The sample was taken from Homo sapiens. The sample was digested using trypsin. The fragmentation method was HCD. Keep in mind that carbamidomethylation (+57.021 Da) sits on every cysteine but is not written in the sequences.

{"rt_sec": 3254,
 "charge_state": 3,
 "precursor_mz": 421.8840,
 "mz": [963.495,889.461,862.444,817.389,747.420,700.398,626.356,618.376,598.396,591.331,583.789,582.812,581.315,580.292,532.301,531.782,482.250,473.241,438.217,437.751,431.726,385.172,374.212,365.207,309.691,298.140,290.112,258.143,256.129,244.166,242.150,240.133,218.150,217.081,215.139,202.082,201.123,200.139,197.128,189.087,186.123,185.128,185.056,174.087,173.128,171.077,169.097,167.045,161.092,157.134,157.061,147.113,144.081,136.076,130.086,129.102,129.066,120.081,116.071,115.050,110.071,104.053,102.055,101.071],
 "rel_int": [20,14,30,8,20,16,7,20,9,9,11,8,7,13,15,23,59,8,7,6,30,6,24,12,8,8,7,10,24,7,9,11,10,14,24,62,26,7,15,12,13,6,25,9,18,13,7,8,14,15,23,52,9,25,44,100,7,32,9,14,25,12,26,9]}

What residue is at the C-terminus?
K, that is, lysine.

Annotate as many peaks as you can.
immonium E at 102.055, immonium M at 104.053, y1-18 at 129.102, y1-17 at 130.086, y1 at 147.113, internal IA-28 at 157.134, a2 at 174.087, b2-17 at 185.056, internal IA at 185.128, internal TD-28 at 189.087, y2-18 at 200.139, y2-17 at 201.123, b2 at 202.082, internal TD at 217.081, y2 at 218.150, y5^2 at 309.691, y6-18^2 at 365.207, y6^2 at 374.212, b4-17 at 385.172, y7^2 at 431.726, y8-18^2 at 473.241, y8^2 at 482.250, y9^2 at 531.782, y10-17^2 at 580.292, y5 at 618.376, y6 at 747.420, y7 at 862.444, y8 at 963.495

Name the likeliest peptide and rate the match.
SNVTDEMRIAK
Conf.: very strong
Other contenders: none

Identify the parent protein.
Aldehyde dehydrogenase 1A1 (ALDH1A1, P00352), residues 388 to 398.

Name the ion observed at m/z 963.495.
You are looking at y8 at m/z 963.495, which corresponds to the last 8 residues (TDEMRIAK), charge 1+.